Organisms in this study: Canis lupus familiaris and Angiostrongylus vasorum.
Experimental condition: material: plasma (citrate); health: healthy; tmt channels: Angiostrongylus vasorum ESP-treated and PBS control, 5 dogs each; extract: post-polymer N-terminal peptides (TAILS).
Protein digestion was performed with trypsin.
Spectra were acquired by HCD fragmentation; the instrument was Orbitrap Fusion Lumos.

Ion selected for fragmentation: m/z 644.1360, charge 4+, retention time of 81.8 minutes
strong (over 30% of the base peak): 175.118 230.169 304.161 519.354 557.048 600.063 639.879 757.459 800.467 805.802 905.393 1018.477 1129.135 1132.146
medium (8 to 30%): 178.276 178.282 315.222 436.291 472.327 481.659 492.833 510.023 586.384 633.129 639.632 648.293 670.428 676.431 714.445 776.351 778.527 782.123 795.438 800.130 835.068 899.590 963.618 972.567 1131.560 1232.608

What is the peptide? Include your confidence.
(+229.16)-GVK(+229.16)QIK(+229.16)TLIEQTNEER - high

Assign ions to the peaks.
175.118: y1; 230.169: intact tag; 304.161: y2; 436.291: b4++; 481.659: b7+++; 492.833: b5++; 519.354: b8+++; 557.048: b9+++; 600.063: b10+++; 639.632: prec-H2O++++; 639.879: prec-NH3++++; 648.293: y5; 676.431: b12+++; 714.445: b13+++; 757.459: b14+++; 776.351: y6; 778.527: b8++; 795.438: y11++; 800.467: b15+++; 835.068: b9++; 899.590: b10++; 905.393: y7; 963.618: b11++; 1018.477: y8; 1131.560: y9; 1232.608: y10

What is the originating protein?
Clusterin (CLU, P25473, Canis lupus), residues 52 to 67.

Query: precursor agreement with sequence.
Theoretical m/z = 644.1362, thus error = -0.3 ppm.

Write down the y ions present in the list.
y1, y2, y5, y6, y7, y8, y9, y10 and y11.

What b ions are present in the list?
b4, b5, b7, b8, b9, b10, b11, b12, b13, b14 and b15.